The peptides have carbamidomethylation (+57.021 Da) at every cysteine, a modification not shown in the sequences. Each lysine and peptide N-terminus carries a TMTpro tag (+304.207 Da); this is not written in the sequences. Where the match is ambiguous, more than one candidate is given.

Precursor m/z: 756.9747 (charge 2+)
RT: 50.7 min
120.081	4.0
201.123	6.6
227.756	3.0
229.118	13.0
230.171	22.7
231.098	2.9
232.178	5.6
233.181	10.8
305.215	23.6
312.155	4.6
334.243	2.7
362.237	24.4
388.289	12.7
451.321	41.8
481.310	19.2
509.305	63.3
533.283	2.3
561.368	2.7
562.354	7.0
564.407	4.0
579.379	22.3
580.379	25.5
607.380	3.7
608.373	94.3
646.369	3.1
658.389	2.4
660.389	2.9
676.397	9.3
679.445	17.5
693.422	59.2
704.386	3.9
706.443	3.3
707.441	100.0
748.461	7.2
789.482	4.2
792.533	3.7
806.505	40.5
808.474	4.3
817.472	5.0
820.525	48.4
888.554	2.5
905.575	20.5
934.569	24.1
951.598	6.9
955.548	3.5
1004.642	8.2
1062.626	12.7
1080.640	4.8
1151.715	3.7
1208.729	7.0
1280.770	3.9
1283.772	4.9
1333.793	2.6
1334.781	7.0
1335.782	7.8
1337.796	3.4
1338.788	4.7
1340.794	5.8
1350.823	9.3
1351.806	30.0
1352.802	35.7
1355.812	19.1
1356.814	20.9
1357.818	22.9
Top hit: GFVVINQK
Conf.: 99%
Molecular formula: C58[13C]14H119N13[15N]4O17
Explained intensity: 69%
Bonds covered: 7 of 7
Neutral mass: 1511.935 Da
Fragment annotation: y1 = 451.321, y2 = 579.379, y3 = 693.422, y4 = 806.505, y5 = 905.575, y6 = 1004.642, y7 = 1151.715, b1 = 362.237, b2 = 509.305, b3 = 608.373, b4 = 707.441, b5 = 820.525, b6 = 934.569, b7 = 1062.626, y2-H2O = 561.368, y2-NH3 = 562.354, y3-NH3 = 676.397, y4-NH3 = 789.482, y5-NH3 = 888.554, a1 = 334.243, a2 = 481.310, a3 = 580.379, a4 = 679.445, a5 = 792.533, p-NH3++ = 748.461, Imm-F = 120.081, whole tag = 305.215

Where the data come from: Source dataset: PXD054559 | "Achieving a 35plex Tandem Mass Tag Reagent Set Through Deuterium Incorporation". Organism: Homo sapiens. Sample details: material: cells. Protease: trypsin. Tandem mass spectra were obtained by HCD.